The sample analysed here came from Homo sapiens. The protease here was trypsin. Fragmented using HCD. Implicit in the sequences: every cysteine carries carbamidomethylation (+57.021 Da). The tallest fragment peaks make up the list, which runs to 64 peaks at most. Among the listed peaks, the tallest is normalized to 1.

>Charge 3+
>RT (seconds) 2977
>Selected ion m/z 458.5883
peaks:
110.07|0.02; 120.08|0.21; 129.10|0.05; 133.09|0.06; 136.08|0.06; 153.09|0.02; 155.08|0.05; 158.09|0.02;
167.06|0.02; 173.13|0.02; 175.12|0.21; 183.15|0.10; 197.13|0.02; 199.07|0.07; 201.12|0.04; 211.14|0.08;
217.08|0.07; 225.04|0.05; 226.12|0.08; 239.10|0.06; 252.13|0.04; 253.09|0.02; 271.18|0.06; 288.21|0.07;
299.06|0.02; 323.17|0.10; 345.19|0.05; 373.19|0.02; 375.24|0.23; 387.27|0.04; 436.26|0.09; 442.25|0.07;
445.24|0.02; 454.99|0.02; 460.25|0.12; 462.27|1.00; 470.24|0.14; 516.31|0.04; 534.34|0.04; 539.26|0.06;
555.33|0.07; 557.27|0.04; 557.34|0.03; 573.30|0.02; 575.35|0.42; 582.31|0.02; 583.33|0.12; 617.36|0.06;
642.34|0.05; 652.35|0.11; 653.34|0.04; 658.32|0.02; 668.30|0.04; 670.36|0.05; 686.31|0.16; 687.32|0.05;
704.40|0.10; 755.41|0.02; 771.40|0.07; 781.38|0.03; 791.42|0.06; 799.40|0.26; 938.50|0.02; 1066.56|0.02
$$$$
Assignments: 175.12: y1+ +R; 288.21: y2+ +L; 375.24: y3+ +S; 462.27: y4+ +S; 575.35: y5+ +L; 704.40: y6+ +E; 791.42: y7+ +S; 938.50: y8+ +F; 1066.56: y10+ +GA; 582.31: y11++ +P; 211.14: b2+ +IP; 436.26: b5+ +PGA; 583.33: b6+ +F; 670.36: b7+ +S; 799.40: b8+ +E; 158.09: y1-NH3+; 271.18: y2-NH3+; 445.24: y4-NH3+; 557.34: y5-H2O+; 573.30: y11-H2O++; 652.35: b7-H2O+; 781.38: b8-H2O+; 183.15: a2+; 555.33: a6+; 771.40: a8+; 155.08: internal PG; 173.13: internal LS-CO; 199.07: internal SE-H2O; 201.12: internal LS; 217.08: internal SE; 226.12: internal PGA; 252.13: internal PPG; 323.17: internal PPGA; 373.19: internal PGAF; 470.24: internal PPGAF; 557.27: internal PPGAFS; 120.08: Imm-F
Top candidate: IPPGAFSELSSLR
Confidence: 99%
Modifications: none
Molecular formula: C62H100N16O19
Calculated mass: 1372.7351 Da
Intensity explained: 77%
Bond coverage: 10 of 12
Protein match: Podocan (PODN, Q7Z5L7)
Protein's organism: Homo sapiens